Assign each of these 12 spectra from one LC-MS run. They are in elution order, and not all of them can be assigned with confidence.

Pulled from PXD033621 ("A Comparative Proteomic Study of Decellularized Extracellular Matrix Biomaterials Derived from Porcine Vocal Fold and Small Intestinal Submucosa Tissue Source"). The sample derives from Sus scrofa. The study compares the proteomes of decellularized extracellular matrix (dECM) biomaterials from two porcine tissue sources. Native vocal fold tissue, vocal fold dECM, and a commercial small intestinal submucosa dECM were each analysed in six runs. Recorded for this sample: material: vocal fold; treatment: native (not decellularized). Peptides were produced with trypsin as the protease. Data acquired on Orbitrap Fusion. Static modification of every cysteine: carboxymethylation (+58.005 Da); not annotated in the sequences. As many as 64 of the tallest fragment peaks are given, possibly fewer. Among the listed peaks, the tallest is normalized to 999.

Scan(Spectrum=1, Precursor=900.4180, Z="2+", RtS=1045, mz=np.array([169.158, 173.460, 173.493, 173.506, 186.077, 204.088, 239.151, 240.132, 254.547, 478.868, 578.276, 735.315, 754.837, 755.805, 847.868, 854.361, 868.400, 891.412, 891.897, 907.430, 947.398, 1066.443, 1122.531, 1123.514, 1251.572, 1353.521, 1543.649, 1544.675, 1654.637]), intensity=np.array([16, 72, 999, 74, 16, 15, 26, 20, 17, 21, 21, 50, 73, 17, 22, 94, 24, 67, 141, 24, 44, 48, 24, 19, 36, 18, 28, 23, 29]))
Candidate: QKYEESQSELESSQK (high, 90%)
Modified residues: none | Formula: C74H118N20O32 | Neutral mass: 1798.821 Da | Residues whose order the peaks leave open: Q1-K2, Y3-E4, S6-Q7, S8-L10, E11-K15
Identified fragments:
- b2-H2O, 239.151
- b2-NH3, 240.132
- y5, 578.276
- b13-NH3^2, 754.837
- parent-H2O^2, 891.412
- parent-NH3^2, 891.897
- y8, 907.430
- y10, 1122.531
- y11, 1251.572
- y13, 1543.649

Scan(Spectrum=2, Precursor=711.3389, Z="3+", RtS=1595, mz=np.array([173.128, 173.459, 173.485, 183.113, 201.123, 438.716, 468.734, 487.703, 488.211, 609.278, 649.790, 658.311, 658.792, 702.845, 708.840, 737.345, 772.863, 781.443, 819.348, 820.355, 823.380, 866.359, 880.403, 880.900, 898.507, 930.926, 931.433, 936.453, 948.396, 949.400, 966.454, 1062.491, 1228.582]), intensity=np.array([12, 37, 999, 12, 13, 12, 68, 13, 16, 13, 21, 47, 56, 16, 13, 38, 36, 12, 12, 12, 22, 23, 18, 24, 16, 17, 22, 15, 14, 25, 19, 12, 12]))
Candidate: VTATNTAGSTSCQAHLQVER (high, 90%)
Modified residues: only the fixed ones | Formula: C85H142N28O34S | Neutral mass: 2130.995 Da | Residues whose order the peaks leave open: V1-T2, S9-T10, S11-A14, H15-R20
Identified fragments:
- a2, 173.128
- b2-H2O, 183.113
- b2, 201.123
- y12^2, 708.840
- y13^2, 737.345
- y14^2, 772.863
- y6, 781.443
- y15^2, 823.380
- y16^2, 880.403
- y16^2 iso1, 880.900
- y17^2, 930.926
- y17^2 iso1, 931.433
- y18^2, 966.454
- y10, 1228.582

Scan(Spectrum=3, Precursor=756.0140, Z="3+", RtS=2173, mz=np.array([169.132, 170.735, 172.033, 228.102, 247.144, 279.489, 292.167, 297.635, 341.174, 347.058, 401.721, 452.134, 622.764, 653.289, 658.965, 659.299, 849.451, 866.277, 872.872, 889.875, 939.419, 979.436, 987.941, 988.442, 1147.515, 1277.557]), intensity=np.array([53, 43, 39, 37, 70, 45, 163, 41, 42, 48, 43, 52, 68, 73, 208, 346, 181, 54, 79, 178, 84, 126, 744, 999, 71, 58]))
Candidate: YKPVCNQVECHPYLNQSK (high, 90%)
Modified residues: only the fixed ones | Formula: C98H148N26O32S2 | Neutral mass: 2265.020 Da | Residues whose order the peaks leave open: Y1-K2, C5-E9, C10-H11, P12-K18
Identified fragments:
- b2, 292.167
- y16^3, 658.965
- y16^3 iso1, 659.299
- y7, 849.451
- y14^2, 889.875
- y15^2, 939.419
- y16-NH3^2, 979.436
- y16^2, 987.941
- y16^2 iso1, 988.442
- y9, 1147.515

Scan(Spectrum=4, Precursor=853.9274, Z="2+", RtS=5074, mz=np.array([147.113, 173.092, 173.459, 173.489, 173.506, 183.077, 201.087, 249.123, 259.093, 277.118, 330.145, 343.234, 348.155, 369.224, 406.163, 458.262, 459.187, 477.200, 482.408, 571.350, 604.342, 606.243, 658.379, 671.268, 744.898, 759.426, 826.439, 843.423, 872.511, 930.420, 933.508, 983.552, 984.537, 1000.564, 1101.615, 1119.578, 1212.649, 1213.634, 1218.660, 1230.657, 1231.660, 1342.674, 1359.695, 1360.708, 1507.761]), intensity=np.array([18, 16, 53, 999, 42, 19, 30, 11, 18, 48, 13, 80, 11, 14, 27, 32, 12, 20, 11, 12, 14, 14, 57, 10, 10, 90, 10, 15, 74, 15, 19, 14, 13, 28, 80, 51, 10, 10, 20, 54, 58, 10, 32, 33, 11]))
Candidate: EAFEETQLTSLDPVK (very high, 99%)
Modified residues: none | Formula: C75H119N17O28 | Neutral mass: 1705.840 Da | Residues whose order the peaks leave open: E1-A2, P13-V14
Identified fragments:
- y1, 147.113
- a2, 173.092
- b2-H2O, 183.077
- b2, 201.087
- b3-H2O, 330.145
- y3, 343.234
- b3, 348.155
- int(FEE), 406.163
- y4, 458.262
- b4-H2O, 459.187
- b4, 477.200
- y5, 571.350
- b5, 606.243
- y6, 658.379
- y7, 759.426
- y8, 872.511
- b8-H2O, 930.420
- y9-NH3, 983.552
- y9, 1000.564
- y10, 1101.615
- y11-H2O, 1212.649
- y11-NH3, 1213.634
- y11, 1230.657
- y11 iso1, 1231.660
- y12-NH3, 1342.674
- y12, 1359.695
- y12 iso1, 1360.708

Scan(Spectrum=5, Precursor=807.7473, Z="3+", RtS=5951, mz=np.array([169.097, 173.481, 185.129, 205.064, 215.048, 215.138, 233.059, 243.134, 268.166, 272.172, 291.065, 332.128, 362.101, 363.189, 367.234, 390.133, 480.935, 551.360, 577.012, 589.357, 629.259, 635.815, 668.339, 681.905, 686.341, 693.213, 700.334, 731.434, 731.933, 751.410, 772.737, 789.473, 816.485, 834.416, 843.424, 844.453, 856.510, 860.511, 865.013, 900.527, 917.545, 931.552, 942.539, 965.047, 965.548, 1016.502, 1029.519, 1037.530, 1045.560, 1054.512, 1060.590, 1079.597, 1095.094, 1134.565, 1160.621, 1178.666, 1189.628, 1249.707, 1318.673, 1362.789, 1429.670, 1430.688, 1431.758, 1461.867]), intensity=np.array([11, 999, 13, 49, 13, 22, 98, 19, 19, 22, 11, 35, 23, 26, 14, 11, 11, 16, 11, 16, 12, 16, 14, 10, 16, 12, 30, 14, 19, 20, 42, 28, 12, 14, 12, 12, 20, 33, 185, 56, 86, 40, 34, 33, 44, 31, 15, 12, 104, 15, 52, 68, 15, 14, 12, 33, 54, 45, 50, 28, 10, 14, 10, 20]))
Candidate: CAVCEAPAVVIAVHSQTIQIPR (very high, 99%)
Modified residues: only the fixed ones | Formula: C104H173N29O33S2 | Neutral mass: 2420.220 Da | Residues whose order the peaks leave open: C1-A2, A8-V9, S15-I20, P21-R22
Identified fragments:
- a2, 205.064
- b2-H2O, 215.048
- b2, 233.059
- int(PAV), 268.166
- y2, 272.172
- b3, 332.128
- int(CEA), 362.101
- int(PAVV), 367.234
- int(VCE), 390.133
- int(PAVVIA), 551.360
- y12^2, 681.905
- y13^2, 731.434
- y13^2 iso1, 731.933
- y15^2, 816.485
- y16^2, 865.013
- y17^2, 900.527
- y8, 942.539
- y18^2, 965.047
- y18^2 iso1, 965.548
- y19^2, 1045.560
- y9, 1079.597
- y20^2, 1095.094
- y10, 1178.666
- y11, 1249.707
- y12, 1362.789
- y13, 1461.867

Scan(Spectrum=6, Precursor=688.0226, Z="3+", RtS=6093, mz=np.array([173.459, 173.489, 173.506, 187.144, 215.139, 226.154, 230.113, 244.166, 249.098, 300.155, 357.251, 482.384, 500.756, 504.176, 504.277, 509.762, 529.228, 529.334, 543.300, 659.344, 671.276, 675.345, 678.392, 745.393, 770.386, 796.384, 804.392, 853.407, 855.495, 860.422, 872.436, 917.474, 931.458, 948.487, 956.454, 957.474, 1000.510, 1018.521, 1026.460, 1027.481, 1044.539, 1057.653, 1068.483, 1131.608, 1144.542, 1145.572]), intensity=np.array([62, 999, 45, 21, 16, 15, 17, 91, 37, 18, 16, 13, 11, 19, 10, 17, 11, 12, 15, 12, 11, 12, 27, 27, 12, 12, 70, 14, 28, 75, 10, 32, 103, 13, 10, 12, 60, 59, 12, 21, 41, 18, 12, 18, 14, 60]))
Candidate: KFLDGNELTLADCNLLPK (very high, 99%)
Modified residues: only the fixed ones | Formula: C91H148N22O30S | Neutral mass: 2061.046 Da | Residues whose order the peaks leave open: K1-D4, G5-N6, C13-L15, P17-K18
Identified fragments:
- y2-H2O, 226.154
- y2, 244.166
- int(LAD), 300.155
- y3, 357.251
- b9-H2O^2, 500.756
- int(DCNL), 504.176
- b4, 504.277
- b9^2, 509.762
- b5-H2O, 543.300
- b12^2, 659.344
- b6, 675.345
- y6, 745.393
- b7, 804.392
- b15^2, 853.407
- y7, 860.422
- b8, 917.474
- y8, 931.458
- b9-H2O, 1000.510
- b9, 1018.521
- y9, 1044.539
- b10, 1131.608
- y10, 1145.572

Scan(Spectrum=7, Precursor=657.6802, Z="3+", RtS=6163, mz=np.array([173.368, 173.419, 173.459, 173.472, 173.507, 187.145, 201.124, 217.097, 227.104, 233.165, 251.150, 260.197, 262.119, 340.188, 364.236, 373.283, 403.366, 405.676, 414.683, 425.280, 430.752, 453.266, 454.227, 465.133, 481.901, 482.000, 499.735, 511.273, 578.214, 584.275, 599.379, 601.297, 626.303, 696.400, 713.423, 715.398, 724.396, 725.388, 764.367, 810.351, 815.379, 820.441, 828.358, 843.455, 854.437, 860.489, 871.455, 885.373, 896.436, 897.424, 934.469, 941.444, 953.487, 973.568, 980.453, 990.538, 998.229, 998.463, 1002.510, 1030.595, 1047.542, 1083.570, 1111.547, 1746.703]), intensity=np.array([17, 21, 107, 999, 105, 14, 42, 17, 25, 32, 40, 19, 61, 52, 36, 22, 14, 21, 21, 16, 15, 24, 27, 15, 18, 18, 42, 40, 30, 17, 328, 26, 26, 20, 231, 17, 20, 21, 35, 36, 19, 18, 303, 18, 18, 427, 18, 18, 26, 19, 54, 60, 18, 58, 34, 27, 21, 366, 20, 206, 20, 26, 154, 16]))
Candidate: IHLM(ox)NSDIGLFNPELLK picked at isotope +1 (high, 90%)
Modified residues: oxidation on M4 | Formula: C89H144N22O26S | Neutral mass: 1970.019 Da (M+1 peak) | Residues whose order the peaks leave open: I1-H2, N5-I8, P13-E14, L16-K17
Identified fragments:
- y3^2, 187.145
- b2, 251.150
- y2, 260.197
- int(PEL), 340.188
- b3, 364.236
- y3, 373.283
- b7-NH3^2, 405.676
- y7^2, 430.752
- b4, 511.273
- y5, 599.379
- y6-NH3, 696.400
- y6, 713.423
- b7-NH3, 810.351
- y7-NH3, 843.455
- y7, 860.489
- y8, 973.568
- b9-NH3, 980.453
- y9, 1030.595

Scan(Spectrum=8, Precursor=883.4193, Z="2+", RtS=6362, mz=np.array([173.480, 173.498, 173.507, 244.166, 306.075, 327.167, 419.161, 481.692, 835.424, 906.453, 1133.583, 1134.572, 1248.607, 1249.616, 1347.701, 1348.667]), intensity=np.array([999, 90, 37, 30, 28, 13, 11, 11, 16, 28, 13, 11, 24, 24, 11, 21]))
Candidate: SGCIVDNLAEFTVDPK (high, 90%)
Modified residues: only the fixed ones | Formula: C76H120N18O28S | Neutral mass: 1764.824 Da | Residues whose order the peaks leave open: S1-C3, N7-L8, E10-D14, P15-K16
Identified fragments:
- y2, 244.166
- b3, 306.075
- b4, 419.161
- y7, 835.424
- y8, 906.453
- y10, 1133.583
- y11, 1248.607
- y11 iso1, 1249.616
- y12, 1347.701

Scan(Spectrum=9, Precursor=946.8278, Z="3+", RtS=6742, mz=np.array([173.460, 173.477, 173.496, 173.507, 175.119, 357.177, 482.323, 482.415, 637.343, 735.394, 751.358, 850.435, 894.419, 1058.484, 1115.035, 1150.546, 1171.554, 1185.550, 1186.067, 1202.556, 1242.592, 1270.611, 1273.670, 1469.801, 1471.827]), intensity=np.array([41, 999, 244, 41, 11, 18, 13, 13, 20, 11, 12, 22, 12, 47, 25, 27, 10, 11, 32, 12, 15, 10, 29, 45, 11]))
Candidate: LSDALAVEDEQVVPVPLNVVESSSSVR (high, 90%)
Modified residues: none | Formula: C122H204N32O45 | Neutral mass: 2837.462 Da | Residues whose order the peaks leave open: L1-Q11, P14-V15, P16-V19, E21-V26
Identified fragments:
- y1, 175.119
- y12^2, 637.343
- y14^2, 735.394
- y7, 751.358
- y8, 850.435
- b11, 1171.554
- b12, 1270.611
- y12, 1273.670
- y14, 1469.801

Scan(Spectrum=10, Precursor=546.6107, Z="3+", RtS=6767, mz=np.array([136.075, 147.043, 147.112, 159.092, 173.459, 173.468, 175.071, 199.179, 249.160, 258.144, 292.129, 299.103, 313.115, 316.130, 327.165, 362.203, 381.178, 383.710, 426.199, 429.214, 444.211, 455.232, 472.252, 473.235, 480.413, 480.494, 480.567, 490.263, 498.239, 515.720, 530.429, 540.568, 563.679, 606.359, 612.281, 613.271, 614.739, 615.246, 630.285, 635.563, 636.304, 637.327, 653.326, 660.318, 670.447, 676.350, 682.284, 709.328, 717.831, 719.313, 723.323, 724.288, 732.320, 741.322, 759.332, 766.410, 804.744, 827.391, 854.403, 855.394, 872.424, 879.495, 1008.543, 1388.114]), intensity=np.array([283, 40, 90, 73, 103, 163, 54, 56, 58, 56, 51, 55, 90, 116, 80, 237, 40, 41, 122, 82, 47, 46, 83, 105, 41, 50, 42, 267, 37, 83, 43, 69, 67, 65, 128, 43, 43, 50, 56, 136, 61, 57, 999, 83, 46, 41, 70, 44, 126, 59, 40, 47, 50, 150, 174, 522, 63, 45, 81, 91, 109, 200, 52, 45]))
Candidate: ENSIWELLYQSQK (very high, 99%)
Modified residues: none | Formula: C74H112N18O24 | Neutral mass: 1636.810 Da | Residues whose order the peaks leave open: E1-I4, S11-Q12
Identified fragments:
- imm. Y, 136.075
- y1, 147.112
- imm. W, 159.092
- y2-NH3, 258.144
- int(YQ), 292.129
- b3-H2O, 313.115
- int(WE), 316.130
- y5^2, 327.165
- y3, 362.203
- y6^2, 383.710
- b4-H2O, 426.199
- int(IWE), 429.214
- b4, 444.211
- y4-H2O, 472.252
- y4-NH3, 473.235
- y4, 490.263
- b5-H2O, 612.281
- b5-NH3, 613.271
- b5, 630.285
- y5-NH3, 636.304
- y5, 653.326
- b6-H2O, 741.322
- b6, 759.332
- y6, 766.410
- b7-H2O, 854.403
- b7-NH3, 855.394
- b7, 872.424
- y7, 879.495
- y8, 1008.543

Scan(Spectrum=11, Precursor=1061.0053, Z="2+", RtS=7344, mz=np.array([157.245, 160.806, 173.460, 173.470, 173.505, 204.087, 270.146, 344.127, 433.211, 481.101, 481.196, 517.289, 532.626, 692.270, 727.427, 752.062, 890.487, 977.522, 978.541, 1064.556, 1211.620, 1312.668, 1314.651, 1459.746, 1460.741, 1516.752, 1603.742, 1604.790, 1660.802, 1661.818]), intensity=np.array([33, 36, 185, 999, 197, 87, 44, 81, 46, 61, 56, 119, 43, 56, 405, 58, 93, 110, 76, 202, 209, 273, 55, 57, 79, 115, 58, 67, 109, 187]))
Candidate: LSCVGSGFTFSSYPIGWVR (very high, 99%)
Modified residues: only the fixed ones | Formula: C98H141N23O28S | Neutral mass: 2119.996 Da | Residues whose order the peaks leave open: L1-V4, G5-S6, P14-I15, G16-R19
Identified fragments:
- b3-H2O, 344.127
- y4, 517.289
- y6, 727.427
- y7, 890.487
- y8, 977.522
- y9, 1064.556
- y10, 1211.620
- y11, 1312.668
- y12, 1459.746
- y12 iso1, 1460.741
- y13, 1516.752
- y15, 1660.802
- y15 iso1, 1661.818

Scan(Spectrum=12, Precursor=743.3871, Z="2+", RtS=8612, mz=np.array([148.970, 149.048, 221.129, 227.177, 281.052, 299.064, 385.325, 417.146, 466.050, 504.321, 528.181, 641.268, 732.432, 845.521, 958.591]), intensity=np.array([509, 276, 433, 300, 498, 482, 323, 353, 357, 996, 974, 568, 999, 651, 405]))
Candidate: TM(ox)TYQKMARALR (low, 50%); TMTYQKM(ox)ARALR (very low, 10%)
Neutral mass: 1484.760 Da
Identified fragments for the first candidate:
- b5, 641.268
- y7, 845.521